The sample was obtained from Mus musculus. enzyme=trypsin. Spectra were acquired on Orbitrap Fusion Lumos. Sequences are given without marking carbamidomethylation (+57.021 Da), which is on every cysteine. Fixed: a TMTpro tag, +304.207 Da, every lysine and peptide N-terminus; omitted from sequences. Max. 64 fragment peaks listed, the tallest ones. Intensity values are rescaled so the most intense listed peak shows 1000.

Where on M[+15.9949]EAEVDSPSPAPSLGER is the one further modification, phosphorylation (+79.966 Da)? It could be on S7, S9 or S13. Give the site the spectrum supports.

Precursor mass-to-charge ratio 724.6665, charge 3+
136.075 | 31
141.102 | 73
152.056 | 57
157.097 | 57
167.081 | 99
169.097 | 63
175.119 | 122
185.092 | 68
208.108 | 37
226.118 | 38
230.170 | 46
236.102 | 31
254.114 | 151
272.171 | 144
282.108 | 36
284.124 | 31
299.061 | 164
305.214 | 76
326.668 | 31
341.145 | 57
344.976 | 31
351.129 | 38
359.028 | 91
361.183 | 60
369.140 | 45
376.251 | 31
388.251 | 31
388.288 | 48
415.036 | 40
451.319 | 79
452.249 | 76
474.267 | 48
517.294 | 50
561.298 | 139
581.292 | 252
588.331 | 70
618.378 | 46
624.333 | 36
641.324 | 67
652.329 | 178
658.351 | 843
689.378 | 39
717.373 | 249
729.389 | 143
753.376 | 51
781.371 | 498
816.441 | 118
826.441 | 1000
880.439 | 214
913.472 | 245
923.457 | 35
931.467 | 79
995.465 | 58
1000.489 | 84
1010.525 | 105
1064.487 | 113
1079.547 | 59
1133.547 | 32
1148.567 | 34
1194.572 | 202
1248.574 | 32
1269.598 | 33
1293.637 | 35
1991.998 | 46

So it is S7: M[+15.9949]EAEVDS[+79.9663]PSPAPSLGER. y9 at 913.472 and y10 at 1010.525 can be matched with the modification on S7, but not with it on S9. The ion evidence from y6 at 658.351, y8 at 826.441 and y9 at 913.472 matches a modified S7 and not a modification on S13.

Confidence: secure, 99%
Ions assigned:
  141.102 internal PA-CO
  157.097 internal PS-CO
  167.081 internal PS-H2O
  169.097 internal PA
  175.119 y1
  185.092 internal PS
  305.214 tag ion
  361.183 y3
  452.249 b1
  474.267 y4
  517.294 b2-CH4SO
  561.298 y5
  581.292 b2
  588.331 b3-CH4SO
  624.333 a3
  641.324 y6-NH3
  652.329 b3
  658.351 y6
  717.373 b4-CH4SO
  729.389 y7
  753.376 a4
  781.371 b4
  816.441 b5-CH4SO
  826.441 y8
  880.439 b5
  913.472 y9
  931.467 b6-CH4SO
  995.465 b6
  1010.525 y10
  1064.487 b7-H3PO4
  1079.547 y11-H3PO4
  1194.572 y12-H3PO4
  1248.574 b9-H3PO4
  1293.637 y13-H3PO4